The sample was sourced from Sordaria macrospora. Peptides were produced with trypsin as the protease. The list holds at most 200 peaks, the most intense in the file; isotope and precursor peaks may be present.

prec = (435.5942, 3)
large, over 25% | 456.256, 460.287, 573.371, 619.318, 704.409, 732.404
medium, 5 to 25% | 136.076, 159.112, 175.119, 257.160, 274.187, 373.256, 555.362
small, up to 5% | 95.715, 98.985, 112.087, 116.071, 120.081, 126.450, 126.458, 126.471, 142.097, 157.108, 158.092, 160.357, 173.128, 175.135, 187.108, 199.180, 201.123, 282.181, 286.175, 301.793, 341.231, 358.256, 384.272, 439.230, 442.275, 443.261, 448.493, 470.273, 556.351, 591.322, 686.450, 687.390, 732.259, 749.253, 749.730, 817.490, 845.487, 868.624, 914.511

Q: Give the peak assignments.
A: immonium R-NH3 112.087, immonium Y 136.076, y1-H2O 157.108, y1-NH3 158.092, internal SV-CO 159.112, internal LS-CO 173.128, y1 175.119, internal SV 187.108, internal LS 201.123, y2-NH3 257.160, y2 274.187, internal SVV 286.175, b3 341.231, y3 373.256, b4-NH3 439.230, y4-H2O 442.275, y4-NH3 443.261, b4 456.256, y4 460.287, y5-H2O 555.362, y5 573.371, a5 591.322, b5 619.318, y6 686.450, a6 704.409, b6 732.404, a7 817.490, b7 845.487, b8-H2O 914.511

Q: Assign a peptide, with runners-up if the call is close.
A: RLADYLLSVVR [0.99]

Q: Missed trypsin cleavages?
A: 1, after R1.

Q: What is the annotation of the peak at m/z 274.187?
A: Assignment for m/z 274.187: y2, i.e. the last 2 residues (VR), charge 1+.

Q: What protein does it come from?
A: Carrier domain-containing protein (SMACR_07671, A0A8S9A141), residues 634 to 644.